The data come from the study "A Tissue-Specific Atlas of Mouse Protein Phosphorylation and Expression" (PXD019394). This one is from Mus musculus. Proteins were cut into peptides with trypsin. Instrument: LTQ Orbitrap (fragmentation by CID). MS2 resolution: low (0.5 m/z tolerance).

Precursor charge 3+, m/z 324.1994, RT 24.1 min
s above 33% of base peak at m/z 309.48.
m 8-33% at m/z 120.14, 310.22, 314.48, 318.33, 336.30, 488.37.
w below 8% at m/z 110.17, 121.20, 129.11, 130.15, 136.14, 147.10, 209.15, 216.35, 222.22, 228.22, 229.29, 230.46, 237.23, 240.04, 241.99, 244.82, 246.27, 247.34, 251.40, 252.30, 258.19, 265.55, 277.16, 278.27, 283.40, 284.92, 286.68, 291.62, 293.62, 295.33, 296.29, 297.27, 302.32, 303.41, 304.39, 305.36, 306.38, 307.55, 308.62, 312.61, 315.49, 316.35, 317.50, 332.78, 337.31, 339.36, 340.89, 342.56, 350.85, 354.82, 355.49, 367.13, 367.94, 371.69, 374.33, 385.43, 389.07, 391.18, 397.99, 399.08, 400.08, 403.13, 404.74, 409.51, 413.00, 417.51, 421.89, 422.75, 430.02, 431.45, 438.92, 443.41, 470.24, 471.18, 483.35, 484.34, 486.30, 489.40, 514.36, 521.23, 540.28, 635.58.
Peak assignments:
m/z 147.10: y1
m/z 246.27: y2
m/z 431.45: y3
m/z 488.37: y4
m/z 237.23: b2
m/z 336.30: b3
m/z 483.35: b4
m/z 309.48: y5-18^2
m/z 120.14: immonium F
m/z 489.40: y4 isotope
Possible peptides:
#1 HVVFGK(cam)VK (likely, 75%)
Neutral mass: 969.576 Da